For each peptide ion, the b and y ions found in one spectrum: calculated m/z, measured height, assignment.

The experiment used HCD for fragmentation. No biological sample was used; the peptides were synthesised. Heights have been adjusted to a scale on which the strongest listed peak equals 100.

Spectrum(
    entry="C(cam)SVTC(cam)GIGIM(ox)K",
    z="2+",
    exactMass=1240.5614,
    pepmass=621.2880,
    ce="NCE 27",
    m_z=[147.113, 248.070, 294.148, 347.138, 397.699, 407.232, 448.186, 464.254, 497.757, 577.338, 608.217, 634.359, 778.322, 794.390, 835.344, 895.438, 948.428, 994.506, 1081.538],
    height=[9, 45, 24, 30, 2, 5, 8, 45, 2, 6, 2, 25, 2, 42, 2, 100, 4, 40, 13],
    ion=["y1", "b2", "y2", "b3", "y7^2", "y3", "b4", "y4", "y9^2", "y5", "b5", "y6", "b7", "y7", "b8", "y8", "b9", "y9", "y10"]
)

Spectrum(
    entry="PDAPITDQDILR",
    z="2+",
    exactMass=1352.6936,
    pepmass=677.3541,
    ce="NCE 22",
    m_z=[175.119, 213.087, 284.124, 288.203, 381.177, 401.287, 494.261, 516.314, 535.796, 571.314, 595.309, 644.373, 710.336, 759.400, 860.447, 953.421, 973.531, 1070.584, 1141.621, 1179.589, 1256.648],
    height=[2, 27, 75, 2, 5, 7, 11, 2, 53, 72, 5, 8, 6, 14, 36, 6, 12, 100, 21, 2, 12],
    ion=["y1", "b2", "b3", "y2", "b4", "y3", "b5", "y4", "y9^2", "y10^2", "b6", "y5", "b7", "y6", "y7", "b9", "y8", "y9", "y10", "b11", "y11"]
)

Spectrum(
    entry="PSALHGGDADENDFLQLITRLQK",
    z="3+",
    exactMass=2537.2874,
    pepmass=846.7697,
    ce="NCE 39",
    m_z=[147.113, 185.092, 256.129, 368.175, 369.213, 388.255, 461.207, 506.272, 525.728, 544.357, 630.395, 640.263, 645.404, 735.342, 758.488, 871.572, 921.406, 999.631, 1050.449, 1112.715, 1279.519],
    height=[56, 34, 78, 14, 24, 14, 44, 40, 25, 15, 28, 61, 49, 31, 75, 100, 34, 79, 18, 33, 16],
    ion=["y1", "b2", "b3", "b8^2", "b4", "y3", "b10^2", "b5", "b11^2", "y4", "y10^2", "b13^2", "y5", "b8", "y6", "y7", "b10", "y8", "b11", "y9", "b13"]
)

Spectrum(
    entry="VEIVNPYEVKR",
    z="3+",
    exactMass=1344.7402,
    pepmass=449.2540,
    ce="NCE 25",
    m_z=[175.119, 201.645, 229.118, 303.214, 342.202, 347.698, 396.224, 402.282, 441.271, 453.246, 502.780, 531.325, 555.314, 559.322, 623.843, 652.366, 694.388, 791.441, 905.484, 1004.552],
    height=[4, 1, 58, 2, 8, 2, 34, 5, 1, 58, 40, 12, 3, 100, 47, 2, 6, 55, 32, 7],
    ion=["y1", "y3^2", "b2", "y2", "b3", "y5^2", "y6^2", "y3", "b4", "y7^2", "y8^2", "y4", "b5", "y9^2", "y10^2", "b6", "y5", "y6", "y7", "y8"]
)

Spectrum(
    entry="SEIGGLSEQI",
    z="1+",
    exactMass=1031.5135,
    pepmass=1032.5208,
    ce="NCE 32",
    m_z=[217.082, 260.160, 330.166, 387.187, 389.203, 444.209, 476.235, 557.293, 644.325, 703.362, 773.368, 816.446, 901.426],
    height=[100, 38, 34, 19, 6, 95, 10, 38, 12, 8, 12, 7, 8],
    ion=["b2", "y2", "b3", "b4", "y3", "b5", "y4", "b6", "b7", "y7", "b8", "y8", "b9"]
)

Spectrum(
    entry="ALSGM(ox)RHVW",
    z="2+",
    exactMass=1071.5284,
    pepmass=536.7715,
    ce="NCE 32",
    m_z=[185.128, 205.097, 272.160, 304.166, 329.182, 385.192, 401.195, 434.727, 441.224, 444.711, 501.253, 597.326, 632.318, 744.361, 769.377, 801.382, 868.446, 888.414, 1001.499],
    height=[56, 44, 9, 31, 2, 70, 8, 41, 3, 57, 27, 9, 10, 3, 85, 23, 15, 100, 2],
    ion=["b2", "y1", "b3", "y2", "b4", "b7^2", "y6^2", "b8^2", "y3", "y7^2", "y8^2", "y4", "b6", "y5", "b7", "y6", "b8", "y7", "y8"]
)

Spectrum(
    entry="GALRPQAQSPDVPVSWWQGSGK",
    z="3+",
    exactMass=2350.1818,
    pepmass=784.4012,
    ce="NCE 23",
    m_z=[147.113, 204.134, 242.150, 291.166, 347.703, 348.188, 398.251, 411.733, 424.706, 455.249, 468.222, 476.246, 503.775, 561.289, 566.283, 610.823, 615.817, 623.362, 659.349, 662.326, 694.399, 708.883, 721.857, 752.399, 765.373, 822.458, 829.402, 845.439, 848.405, 864.921, 909.490, 935.437, 938.479, 977.476, 1002.508, 1031.019, 1034.505, 1055.527, 1074.535, 1121.570, 1131.558, 1220.638, 1230.627, 1345.654, 1416.759, 1442.706, 1503.791, 1529.738],
    height=[1, 4, 1, 2, 2, 10, 9, 7, 2, 23, 1, 7, 3, 27, 100, 52, 7, 5, 11, 15, 7, 7, 25, 6, 8, 21, 1, 2, 12, 1, 45, 36, 3, 2, 2, 1, 10, 1, 1, 23, 98, 53, 3, 3, 2, 9, 1, 2],
    ion=["y1", "y2", "b3", "y3", "b7^2", "y4", "b4", "b8^2", "y7^2", "b9^2", "y8^2", "y5", "b10^2", "b11^2", "y10^2", "b12^2", "y11^2", "b6", "b13^2", "y6", "b7", "b14^2", "y13^2", "b15^2", "y14^2", "b8", "y15^2", "b16^2", "y7", "y16^2", "b9", "y8", "b17^2", "y18^2", "b18^2", "b19^2", "y9", "y19^2", "b20^2", "b11", "y10", "b12", "y11", "y12", "b14", "y13", "b15", "y14"]
)

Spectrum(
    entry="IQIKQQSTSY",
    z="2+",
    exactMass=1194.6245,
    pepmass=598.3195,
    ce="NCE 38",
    m_z=[182.081, 242.150, 269.113, 355.234, 370.161, 483.329, 585.251, 611.388, 739.446, 826.478, 841.405, 927.526, 954.489],
    height=[78, 100, 63, 14, 3, 2, 3, 10, 5, 3, 15, 2, 12],
    ion=["y1", "b2", "y2", "b3", "y3", "b4", "y5", "b5", "b6", "b7", "y7", "b8", "y8"]
)

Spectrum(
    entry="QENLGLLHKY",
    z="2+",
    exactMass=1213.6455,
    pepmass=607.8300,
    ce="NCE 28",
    m_z=[182.081, 258.108, 310.176, 372.151, 447.235, 517.293, 560.319, 673.403, 730.425, 843.509, 905.484, 957.552],
    height=[100, 36, 52, 15, 58, 25, 27, 12, 83, 21, 36, 51],
    ion=["y1", "b2", "y2", "b3", "y3", "b9^2", "y4", "y5", "y6", "y7", "b8", "y8"]
)

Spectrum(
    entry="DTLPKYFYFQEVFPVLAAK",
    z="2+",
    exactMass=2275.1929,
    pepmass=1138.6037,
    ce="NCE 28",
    m_z=[147.113, 218.150, 289.187, 402.271, 598.392, 716.843, 718.377, 745.461, 844.529, 865.445, 973.572, 974.024, 1030.566, 1081.090, 1101.630, 1175.577, 1248.699, 1411.762, 1558.830, 1721.894],
    height=[2, 4, 11, 14, 34, 6, 13, 20, 11, 11, 5, 100, 10, 13, 9, 4, 16, 19, 14, 4],
    ion=["y1", "y2", "y3", "y4", "y6", "b11^2", "b6", "y7", "y8", "b7", "y9", "y16^2", "y17^2", "y18^2", "y10", "b9", "y11", "y12", "y13", "y14"]
)